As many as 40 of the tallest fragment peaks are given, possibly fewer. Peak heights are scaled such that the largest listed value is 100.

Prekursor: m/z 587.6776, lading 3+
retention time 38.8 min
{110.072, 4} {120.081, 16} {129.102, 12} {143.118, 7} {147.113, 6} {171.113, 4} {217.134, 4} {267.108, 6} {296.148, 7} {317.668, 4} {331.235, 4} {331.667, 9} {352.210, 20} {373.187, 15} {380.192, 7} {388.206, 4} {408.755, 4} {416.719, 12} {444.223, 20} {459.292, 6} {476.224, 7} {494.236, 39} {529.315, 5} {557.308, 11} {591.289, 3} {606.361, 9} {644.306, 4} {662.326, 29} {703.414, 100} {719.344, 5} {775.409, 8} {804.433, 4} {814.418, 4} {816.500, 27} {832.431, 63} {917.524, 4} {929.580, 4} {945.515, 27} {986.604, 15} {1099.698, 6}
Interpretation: EHINPALGILPFQALK
Reliability: 0.98
Molecular formula: C83H133N21O21
Monoisotopic mass: 1759.9985 Da
Precursor mass error: +7.1 ppm
Explained intensity: 95%
Cleavages seen: 13 of 15
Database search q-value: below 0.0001
Species: Akkermansia muciniphila
Annotation: Imm-H (110.072); Imm-F (120.081); y1-H2O (129.102); LG-CO internal (143.118); y1 (147.113); LG internal (171.113); b2 (267.108); b5 2+ (296.148); y3 (331.235); b6 2+ (331.667); y6 2+ (352.210); PFQ internal (373.187); b3 (380.192); b7 2+ (388.206); y7 2+ (408.755); b8 2+ (416.719); PFQA internal (444.223); y4 (459.292); b4-H2O (476.224); b4 (494.236); PFQAL internal (557.308); b5 (591.289); y5 (606.361); b6 (662.326); y6 (703.414); b7 (775.409); a8 (804.433); b8-H2O (814.418); y7 (816.500); b8 (832.431); a9 (917.524); y8 (929.580); b9 (945.515); y9 (986.604)

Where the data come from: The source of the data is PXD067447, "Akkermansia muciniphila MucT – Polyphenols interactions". Sample source (organism): Akkermansia muciniphila ATCC BAA-835. Cleavage enzyme: trypsin. For these measurements the instrument was Orbitrap Exploris 480 and fragmentation was done by HCD.